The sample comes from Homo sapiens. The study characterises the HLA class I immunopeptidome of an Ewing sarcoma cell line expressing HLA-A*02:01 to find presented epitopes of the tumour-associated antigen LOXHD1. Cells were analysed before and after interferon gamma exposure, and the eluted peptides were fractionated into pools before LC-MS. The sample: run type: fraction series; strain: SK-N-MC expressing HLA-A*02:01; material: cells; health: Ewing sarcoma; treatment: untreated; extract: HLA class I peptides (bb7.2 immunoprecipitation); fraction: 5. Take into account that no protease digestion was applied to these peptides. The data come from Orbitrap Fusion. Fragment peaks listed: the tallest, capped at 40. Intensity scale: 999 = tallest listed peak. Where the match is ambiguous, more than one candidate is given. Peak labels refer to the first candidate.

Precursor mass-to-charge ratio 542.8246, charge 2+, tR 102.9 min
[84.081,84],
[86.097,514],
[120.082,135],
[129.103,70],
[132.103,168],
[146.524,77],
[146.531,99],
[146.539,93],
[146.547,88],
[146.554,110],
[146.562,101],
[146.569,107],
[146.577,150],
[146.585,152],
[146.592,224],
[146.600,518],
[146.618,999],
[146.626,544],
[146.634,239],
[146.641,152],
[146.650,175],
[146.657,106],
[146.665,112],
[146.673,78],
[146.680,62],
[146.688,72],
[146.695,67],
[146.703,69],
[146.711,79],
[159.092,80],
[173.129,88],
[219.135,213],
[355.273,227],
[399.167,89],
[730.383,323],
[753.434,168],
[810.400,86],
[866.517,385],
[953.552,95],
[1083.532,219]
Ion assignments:
| m/z | ion |
|---|---|
| 132.103 | y1 |
| 219.135 | y2 |
| 730.383 | y6 |
| 355.273 | b3 |
| 753.434 | b6 |
| 866.517 | b7 |
| 953.552 | b8 |
| 399.167 | internal PDW |
| 84.081 | immonium K-NH3 |
| 86.097 | immonium L/I |
| 159.092 | immonium W |
Proposed peptide: KLIPDWLSL
Confidence: 99%
Lower-ranked matches: none
PTMs: none
Calculated mass: 1083.6328 Da
Mass error: +1.7 ppm
Matched intensity: 32%
Cleavages seen: 4 of 8
From protein: Cyclin-I (CCNI, Q14094)
Protein positions: 213-221
Taxon: Homo sapiens